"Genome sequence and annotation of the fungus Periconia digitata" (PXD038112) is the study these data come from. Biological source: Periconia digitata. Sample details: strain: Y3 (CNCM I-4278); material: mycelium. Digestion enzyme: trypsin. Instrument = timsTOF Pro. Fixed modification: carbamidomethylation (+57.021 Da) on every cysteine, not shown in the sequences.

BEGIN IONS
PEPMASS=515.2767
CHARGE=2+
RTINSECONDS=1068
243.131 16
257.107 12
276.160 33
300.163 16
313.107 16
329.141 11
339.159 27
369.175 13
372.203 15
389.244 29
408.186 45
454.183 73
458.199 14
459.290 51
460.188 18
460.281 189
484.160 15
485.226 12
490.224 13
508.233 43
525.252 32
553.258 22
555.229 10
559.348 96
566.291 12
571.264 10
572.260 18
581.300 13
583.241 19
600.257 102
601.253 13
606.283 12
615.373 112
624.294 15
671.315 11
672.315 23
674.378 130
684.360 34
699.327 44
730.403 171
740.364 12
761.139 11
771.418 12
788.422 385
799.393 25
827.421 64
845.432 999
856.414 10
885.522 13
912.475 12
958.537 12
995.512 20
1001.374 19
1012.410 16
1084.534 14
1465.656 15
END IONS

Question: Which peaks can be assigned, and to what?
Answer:
y4 459.290
y6 +GV 615.373
y7 +D 730.403
y8 +D 845.432
y9 +I 958.537
b6 571.264
y8-18 827.421
b5-18 454.183
b6-18 553.258

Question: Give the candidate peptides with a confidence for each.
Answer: AIDDGVNVVK
Match confidence: confident

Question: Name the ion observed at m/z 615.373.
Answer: m/z 615.373 is identified as y6, representing the last 6 residues (GVNVVK), charge 1+.

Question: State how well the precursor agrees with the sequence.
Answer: The calculated m/z is 515.2824, so the error is -11.0 ppm.